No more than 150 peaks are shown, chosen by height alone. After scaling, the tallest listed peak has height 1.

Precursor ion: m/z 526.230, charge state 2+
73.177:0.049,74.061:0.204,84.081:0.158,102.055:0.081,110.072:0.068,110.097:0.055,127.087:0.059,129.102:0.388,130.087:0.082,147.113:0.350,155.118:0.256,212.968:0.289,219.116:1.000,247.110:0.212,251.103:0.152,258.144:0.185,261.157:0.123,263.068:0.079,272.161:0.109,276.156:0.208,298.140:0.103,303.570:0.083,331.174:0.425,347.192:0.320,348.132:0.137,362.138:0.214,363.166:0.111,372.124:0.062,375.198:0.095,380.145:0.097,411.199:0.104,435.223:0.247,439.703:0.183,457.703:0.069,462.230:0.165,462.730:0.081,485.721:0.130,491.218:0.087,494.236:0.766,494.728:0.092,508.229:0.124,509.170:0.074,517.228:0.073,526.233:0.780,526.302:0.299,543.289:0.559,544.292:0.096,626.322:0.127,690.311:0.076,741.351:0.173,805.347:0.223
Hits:
1. M(ox)VDM(ox)PANNK - very strong, 99%
Chemical formula: C41H70N12O16S2
Calculated monoisotopic mass: 1050.4474 Da
Explained intensity: 47%
Cleavages seen: 6 of 8
Protein: Methyltransferase-like 26 (METTL26, Q32KX8)
Position in protein: 189-197
Protein's organism: Bos taurus
Observed mass: 1050.445 Da
Fragment matches: 84.081 is imm(K-17), 129.102 is y1-18, 130.087 is y1-17, 147.113 is y1, 219.116 is a2, 247.110 is b2, 261.157 is y2, 298.140 is b3-64, 362.138 is b3, 375.198 is y3, 509.170 is b4, 517.228 is p-18(2+), 526.233 is p(2+), 543.289 is y5, 544.292 is y5 13C, 626.322 is y6-64, 741.351 is y7-64, 805.347 is y7

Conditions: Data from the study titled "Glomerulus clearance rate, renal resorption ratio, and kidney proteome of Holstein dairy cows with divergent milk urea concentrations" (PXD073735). Organism(s): Bos taurus. Experimental condition: strain: German Holstein; material: kidney cortex and medulla; medium: total mixed ration, 15% crude protein. The proteins underwent trypsin digestion. MS used: Q Exactive HF.